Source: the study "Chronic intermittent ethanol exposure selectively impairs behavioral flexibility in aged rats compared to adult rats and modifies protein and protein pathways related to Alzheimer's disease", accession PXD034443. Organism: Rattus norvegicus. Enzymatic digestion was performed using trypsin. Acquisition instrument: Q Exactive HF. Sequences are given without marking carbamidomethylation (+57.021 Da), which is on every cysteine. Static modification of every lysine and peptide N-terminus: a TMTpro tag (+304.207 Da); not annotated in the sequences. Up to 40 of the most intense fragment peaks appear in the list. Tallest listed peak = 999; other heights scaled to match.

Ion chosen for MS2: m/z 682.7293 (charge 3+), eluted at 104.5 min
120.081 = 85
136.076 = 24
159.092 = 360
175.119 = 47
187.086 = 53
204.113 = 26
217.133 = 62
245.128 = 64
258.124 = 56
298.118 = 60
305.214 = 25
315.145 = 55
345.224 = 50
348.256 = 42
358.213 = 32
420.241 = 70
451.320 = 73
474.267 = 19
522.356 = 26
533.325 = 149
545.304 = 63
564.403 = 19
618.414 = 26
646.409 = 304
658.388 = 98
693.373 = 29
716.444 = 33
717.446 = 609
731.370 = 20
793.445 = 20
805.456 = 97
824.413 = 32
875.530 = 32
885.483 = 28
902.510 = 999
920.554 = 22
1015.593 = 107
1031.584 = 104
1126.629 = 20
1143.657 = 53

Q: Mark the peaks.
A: 175.119 (y1 +R) | 345.224 (y3 +GI) | 474.267 (y4 +E) | 545.304 (y5 +A) | 658.388 (y6 +L) | 805.456 (y7 +F) | 902.510 (y8 +P) | 1015.593 (y9 +I) | 1143.657 (y10 +Q) | 420.241 (b1 +D) | 533.325 (b2 +L) | 646.409 (b3 +I) | 717.446 (b4 +A) | 1031.584 (b6 +WQ) | 885.483 (y8-NH3) | 1126.629 (y10-NH3) | 618.414 (a3) | 217.133 (int. PF-CO) | 245.128 (int. PF) | 258.124 (int. AW) | 315.145 (int. WQ) | 358.213 (int. IPF) | 120.081 (immonium F) | 159.092 (immonium W) | 305.214 (whole tag)

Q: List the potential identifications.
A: DLIAWQIPFLAEGIR
Estimated probability: 99%

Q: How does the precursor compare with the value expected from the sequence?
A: Calculation gives m/z 682.7284, hence an error of +1.3 ppm.

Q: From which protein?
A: Dedicator of cyto-kinesis 1 (Dock1, A0ABK0LYE1), residues 1587 to 1601.

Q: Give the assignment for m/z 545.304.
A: It is y5 at m/z 545.304: the last 5 residues (AEGIR), charge 1+.